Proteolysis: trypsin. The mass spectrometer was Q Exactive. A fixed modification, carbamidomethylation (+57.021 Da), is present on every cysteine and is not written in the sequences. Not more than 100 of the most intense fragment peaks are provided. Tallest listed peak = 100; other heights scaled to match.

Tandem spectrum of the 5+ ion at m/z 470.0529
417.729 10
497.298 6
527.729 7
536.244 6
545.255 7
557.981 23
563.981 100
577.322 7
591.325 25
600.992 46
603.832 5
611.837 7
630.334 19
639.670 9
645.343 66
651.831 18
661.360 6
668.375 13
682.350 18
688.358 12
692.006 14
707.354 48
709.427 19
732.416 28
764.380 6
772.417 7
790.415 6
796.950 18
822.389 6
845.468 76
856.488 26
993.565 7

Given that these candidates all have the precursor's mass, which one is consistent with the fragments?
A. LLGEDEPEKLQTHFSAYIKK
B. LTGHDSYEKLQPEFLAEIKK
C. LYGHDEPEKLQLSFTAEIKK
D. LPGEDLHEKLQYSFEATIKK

Option A. The number of matched b and y ions is 12 for A, 0 for B, 0 for C and 0 for D.

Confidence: 0.99
Labelled peaks:
- y14+++, 563.981
- y14++, 845.468
- y16+++, 645.343
- y18+++, 707.354
- y12++, 732.416
- y7, 856.488
- y6, 709.427
- y13++, 796.950
- y11++, 668.375
- y17+++, 688.358
- y10++, 611.837
- y8, 993.565